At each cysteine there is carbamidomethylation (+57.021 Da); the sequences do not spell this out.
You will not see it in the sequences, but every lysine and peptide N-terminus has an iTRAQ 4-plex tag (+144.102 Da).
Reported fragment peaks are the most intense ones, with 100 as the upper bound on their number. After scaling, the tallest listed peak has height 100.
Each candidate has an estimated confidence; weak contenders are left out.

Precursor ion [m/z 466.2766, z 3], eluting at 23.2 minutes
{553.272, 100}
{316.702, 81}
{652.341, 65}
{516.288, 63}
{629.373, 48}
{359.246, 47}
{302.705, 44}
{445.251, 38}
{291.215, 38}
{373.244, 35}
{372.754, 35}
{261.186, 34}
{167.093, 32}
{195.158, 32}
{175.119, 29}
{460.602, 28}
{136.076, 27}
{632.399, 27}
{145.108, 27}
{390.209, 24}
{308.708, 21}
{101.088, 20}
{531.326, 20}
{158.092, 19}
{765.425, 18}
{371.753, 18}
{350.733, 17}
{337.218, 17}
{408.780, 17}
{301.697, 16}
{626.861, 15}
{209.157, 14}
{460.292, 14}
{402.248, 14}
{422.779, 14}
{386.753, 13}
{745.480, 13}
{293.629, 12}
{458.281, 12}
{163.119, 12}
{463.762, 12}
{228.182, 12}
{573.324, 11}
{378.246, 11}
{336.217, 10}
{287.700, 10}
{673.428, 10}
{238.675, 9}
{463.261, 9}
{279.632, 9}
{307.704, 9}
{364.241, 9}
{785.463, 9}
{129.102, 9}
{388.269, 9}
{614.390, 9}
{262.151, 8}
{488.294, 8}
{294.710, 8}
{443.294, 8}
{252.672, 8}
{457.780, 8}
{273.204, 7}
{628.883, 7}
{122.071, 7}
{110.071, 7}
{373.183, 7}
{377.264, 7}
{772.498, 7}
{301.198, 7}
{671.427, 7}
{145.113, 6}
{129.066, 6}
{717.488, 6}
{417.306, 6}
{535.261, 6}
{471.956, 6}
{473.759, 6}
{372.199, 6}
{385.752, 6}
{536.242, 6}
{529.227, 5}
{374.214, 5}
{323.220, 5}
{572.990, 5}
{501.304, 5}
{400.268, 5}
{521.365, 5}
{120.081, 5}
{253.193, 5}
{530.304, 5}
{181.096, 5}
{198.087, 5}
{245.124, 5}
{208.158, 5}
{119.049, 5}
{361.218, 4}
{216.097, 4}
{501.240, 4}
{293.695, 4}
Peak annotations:
mz,ion
175.12,y_1
262.15,y_2
390.21,y_3
553.27,y_4
652.34,y_5
765.43,y_6
417.31,b_1
209.16,b_1 2+
252.67,b_2 2+
632.40,b_3
316.70,b_3 2+
745.48,b_4
373.24,b_4 2+
422.78,b_5 2+
158.09,y_1-NH3
245.12,y_2-NH3
372.20,y_3-H2O
373.18,y_3-NH3
535.26,y_4-H2O
536.24,y_4-NH3
374.21,y_6-H2O 2+
614.39,b_3-H2O
364.24,b_4-H2O 2+
717.49,a_4
460.60,prec-NH3 3+
136.08,imm(Y)
145.11,whole tag
Match: KSQLVYQSR (99%)
PTMs: only the fixed ones | Molecular formula: C56[13C]6H105N17[15N]2O17 | Share of listed intensity explained: 38% | Backbone bonds with an ion: 8 of 8 | Protein: Galectin-3-binding protein (LGALS3BP, Q08380) | Protein's organism: Homo sapiens | Neutral mass: 1395.808 Da

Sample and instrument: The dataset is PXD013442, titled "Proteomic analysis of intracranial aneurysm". Sample origin: Homo sapiens. Recorded for this sample: material: brain vessel tissue; groups in itraq mix: control and three intracranial aneurysm subgroups (pooled). The proteins had been digested by trypsin. These are HCD spectra acquired on LTQ Orbitrap.